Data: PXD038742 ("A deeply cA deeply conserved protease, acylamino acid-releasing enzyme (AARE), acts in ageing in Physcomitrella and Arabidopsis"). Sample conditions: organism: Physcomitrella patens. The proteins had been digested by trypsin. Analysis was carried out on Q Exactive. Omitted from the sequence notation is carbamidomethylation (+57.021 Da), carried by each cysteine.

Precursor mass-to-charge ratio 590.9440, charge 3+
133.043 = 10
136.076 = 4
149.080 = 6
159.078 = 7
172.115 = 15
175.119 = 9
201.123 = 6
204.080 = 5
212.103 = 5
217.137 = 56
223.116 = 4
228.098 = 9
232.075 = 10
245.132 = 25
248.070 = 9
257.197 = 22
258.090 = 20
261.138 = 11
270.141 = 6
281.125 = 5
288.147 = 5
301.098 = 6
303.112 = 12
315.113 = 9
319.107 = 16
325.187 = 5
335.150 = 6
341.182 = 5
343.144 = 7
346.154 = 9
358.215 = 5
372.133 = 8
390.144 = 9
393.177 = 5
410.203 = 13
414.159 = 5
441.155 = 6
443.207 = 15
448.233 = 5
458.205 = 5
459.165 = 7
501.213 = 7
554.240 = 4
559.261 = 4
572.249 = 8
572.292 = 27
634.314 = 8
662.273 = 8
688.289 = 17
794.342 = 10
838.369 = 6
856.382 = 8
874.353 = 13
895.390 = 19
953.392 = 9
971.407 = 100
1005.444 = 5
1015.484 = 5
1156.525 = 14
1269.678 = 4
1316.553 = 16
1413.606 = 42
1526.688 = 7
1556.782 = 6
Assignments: 662.273 y5, 874.353 y7 +PD, 971.407 y8 +P, 1156.525 y10 +GK, 1316.553 y11 +C, 1413.606 y12 +P, 1526.688 y13 +L, 245.132 b2 +ML, 358.215 b3 +L, 953.392 y8-H2O, 217.137 a2, 315.113 int. PCG, 346.154 int. CGK, 443.207 int. PCGK, 133.043 immonium C(cam)
Best match: MLLPCGKPPDRDQED
Estimated probability: 99%
Mods: only the fixed ones; Intensity explained: 45%; Backbone bonds with an ion: 7 of 14; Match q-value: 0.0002; From protein: Splicing factor subunit (LOC112277231, A0A7I4CNM9); Residues: 90-104; Precursor neutral mass: 1769.810 Da; Order taken from the database: M1-L2, G6-K7, P9-D10, R11-D15